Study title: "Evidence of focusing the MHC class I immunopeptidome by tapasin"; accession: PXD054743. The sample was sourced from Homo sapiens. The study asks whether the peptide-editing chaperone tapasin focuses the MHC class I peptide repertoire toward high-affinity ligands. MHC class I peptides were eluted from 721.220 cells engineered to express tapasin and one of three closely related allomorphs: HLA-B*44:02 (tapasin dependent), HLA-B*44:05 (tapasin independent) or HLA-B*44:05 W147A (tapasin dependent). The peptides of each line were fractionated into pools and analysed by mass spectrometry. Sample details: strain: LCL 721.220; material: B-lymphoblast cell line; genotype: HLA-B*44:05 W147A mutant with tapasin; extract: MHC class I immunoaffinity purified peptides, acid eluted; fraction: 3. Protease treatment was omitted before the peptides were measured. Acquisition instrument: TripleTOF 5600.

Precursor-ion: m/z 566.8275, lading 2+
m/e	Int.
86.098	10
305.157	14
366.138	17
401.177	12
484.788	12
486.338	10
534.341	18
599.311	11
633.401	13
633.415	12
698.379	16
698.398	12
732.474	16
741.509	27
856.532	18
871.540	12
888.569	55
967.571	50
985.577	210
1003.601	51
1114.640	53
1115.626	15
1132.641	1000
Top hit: EDRVVVIRF
Confidence in the match: 99%
Mods: none | Molecular formula: C51H85N15O14 | Theoretical neutral mass: 1131.6400 Da | Share of listed intensity explained: 89% | Bond coverage: 7 of 8 | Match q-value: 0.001 | Residues the ladder does not order: I7-R8
Assignments: precursor = 1132.64, y8-H2O = 985.58, y7 = 888.57, y8 = 1003.60, b8 = 967.57, y4 = 534.34, b6 = 698.38, y6 = 732.47, y2-NH3 = 305.16, b3 = 401.18, y7-NH3 = 871.54, y5 = 633.42, b5 = 599.31, immonium L/I = 86.10